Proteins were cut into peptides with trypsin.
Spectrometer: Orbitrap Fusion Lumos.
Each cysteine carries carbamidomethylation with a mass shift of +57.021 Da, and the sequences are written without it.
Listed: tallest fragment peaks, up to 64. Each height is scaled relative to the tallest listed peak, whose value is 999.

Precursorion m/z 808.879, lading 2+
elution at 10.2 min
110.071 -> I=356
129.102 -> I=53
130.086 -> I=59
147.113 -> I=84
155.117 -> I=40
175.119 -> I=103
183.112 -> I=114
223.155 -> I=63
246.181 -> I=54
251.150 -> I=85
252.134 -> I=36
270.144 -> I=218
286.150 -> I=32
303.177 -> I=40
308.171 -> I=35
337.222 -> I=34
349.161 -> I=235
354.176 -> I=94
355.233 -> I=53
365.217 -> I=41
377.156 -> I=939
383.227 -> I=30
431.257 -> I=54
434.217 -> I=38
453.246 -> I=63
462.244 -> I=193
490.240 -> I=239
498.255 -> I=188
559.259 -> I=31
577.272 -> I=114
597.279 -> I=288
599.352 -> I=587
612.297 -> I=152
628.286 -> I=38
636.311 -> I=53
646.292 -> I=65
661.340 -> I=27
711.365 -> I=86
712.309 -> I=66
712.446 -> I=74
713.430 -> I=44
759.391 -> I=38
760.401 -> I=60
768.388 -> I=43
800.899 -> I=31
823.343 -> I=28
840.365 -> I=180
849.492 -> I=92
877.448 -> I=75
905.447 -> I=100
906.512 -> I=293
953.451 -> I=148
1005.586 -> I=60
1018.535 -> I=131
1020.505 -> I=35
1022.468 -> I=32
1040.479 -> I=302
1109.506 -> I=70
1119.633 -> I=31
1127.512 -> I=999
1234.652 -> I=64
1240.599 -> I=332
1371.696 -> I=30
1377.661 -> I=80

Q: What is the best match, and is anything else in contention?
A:
1) (pyro)-QQHLSSLQDYMQR: 99%

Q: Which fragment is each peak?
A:
imm. H 110.071
y1+ 175.119
int. HL-CO 223.155
int. HL 251.150
y2-NH3+ 286.150
y2+ 303.177
a3+ 349.161
b3+ 377.156
y3+ 434.217
a4+ 462.244
b4+ 490.240
b5-H2O+ 559.259
b5+ 577.272
y4+ 597.279
b6-H2O+ 646.292
y5+ 712.309
y6-NH3+ 823.343
y6+ 840.365
a8+ 877.448
b8+ 905.447
y7+ 953.451
y8-H2O+ 1022.468
y8+ 1040.479
y9-H2O+ 1109.506
y9+ 1127.512
y10+ 1240.599
y11+ 1377.661

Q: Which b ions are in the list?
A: b3, b4, b5 and b8.

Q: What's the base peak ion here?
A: m/z 1127.512 is labelled y9+, which refers to the last 9 residues (SSLQDYMQR), charge 1+.

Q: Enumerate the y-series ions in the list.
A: y1, y2, y3, y4, y5, y6, y7, y8, y9, y10 and y11.

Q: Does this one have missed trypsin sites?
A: Zero.